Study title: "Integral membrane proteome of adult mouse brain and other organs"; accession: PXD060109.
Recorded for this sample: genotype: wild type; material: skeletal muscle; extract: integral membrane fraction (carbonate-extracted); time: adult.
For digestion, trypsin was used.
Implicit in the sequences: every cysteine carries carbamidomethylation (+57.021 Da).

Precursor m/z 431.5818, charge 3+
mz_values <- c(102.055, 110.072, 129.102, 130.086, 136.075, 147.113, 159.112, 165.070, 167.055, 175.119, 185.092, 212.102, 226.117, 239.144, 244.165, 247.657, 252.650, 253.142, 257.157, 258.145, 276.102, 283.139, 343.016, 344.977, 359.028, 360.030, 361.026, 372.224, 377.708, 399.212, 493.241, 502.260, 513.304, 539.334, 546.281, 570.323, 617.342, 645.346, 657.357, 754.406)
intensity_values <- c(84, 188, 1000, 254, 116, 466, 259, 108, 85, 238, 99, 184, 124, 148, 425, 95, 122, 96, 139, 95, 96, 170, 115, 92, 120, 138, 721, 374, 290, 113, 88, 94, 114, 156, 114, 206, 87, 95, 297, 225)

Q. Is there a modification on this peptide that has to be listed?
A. No reportable modification.

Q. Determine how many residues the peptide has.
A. Residues: 13.

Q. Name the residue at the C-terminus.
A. K (lysine).

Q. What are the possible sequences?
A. KKPNAPSGPATPK
Confidence in the match: confident
Also possible: none found

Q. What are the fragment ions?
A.
129.102,b(2)++
130.086,y(1)-NH3
147.113,y(1)
185.092,internal-PS
212.102,internal-PN
226.117,internal-GPA
244.165,y(2)
257.157,y(5)++
283.139,internal-PNA
377.708,y(8)++
513.304,y(5)
539.334,b(5)
570.323,y(6)
657.357,y(7)
754.406,y(8)

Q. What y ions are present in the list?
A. y1, y2, y5, y6, y7 and y8.

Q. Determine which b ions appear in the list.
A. b2 and b5.

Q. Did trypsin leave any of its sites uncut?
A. 1, located after K1.

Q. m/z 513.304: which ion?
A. That peak, m/z 513.304, is y(5): the last 5 residues (PATPK), charge 1+.